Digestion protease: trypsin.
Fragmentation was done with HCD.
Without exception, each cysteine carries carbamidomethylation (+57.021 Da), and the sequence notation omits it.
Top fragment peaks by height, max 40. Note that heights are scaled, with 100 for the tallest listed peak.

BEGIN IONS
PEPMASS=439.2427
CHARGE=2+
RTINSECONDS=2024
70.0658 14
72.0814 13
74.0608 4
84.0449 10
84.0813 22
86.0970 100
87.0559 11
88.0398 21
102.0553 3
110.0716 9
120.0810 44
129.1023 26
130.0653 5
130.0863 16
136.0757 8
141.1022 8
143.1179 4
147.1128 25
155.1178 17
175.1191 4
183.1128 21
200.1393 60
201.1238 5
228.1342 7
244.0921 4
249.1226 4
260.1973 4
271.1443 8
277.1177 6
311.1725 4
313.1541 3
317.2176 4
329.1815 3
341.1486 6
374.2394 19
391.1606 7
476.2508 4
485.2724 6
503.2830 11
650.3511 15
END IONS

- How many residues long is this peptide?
  It has 8 residues.

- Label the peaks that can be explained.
  147.1128 y1
260.1973 y2
317.2176 y3
374.2394 y4
503.2830 y5
650.3511 y6
228.1342 b2
129.1023 y1-H2O
130.0863 y1-NH3
485.2724 y5-H2O
87.0559 a1
200.1393 a2
244.0921 int(EGG)
249.1226 int(FE-CO)
277.1177 int(FE)
391.1606 int(FEGG)
84.0449 immonium E-H2O
84.0813 immonium K-NH3
86.0970 immonium L/I
102.0553 immonium E
120.0810 immonium F

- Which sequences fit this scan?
  NLFEGGIK, probability 99%

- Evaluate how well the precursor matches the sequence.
  The calculated value is m/z 439.2425, and the resulting error is +0.4 ppm.

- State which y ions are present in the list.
  y1, y2, y3, y4, y5 and y6.

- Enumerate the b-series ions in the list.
  b2.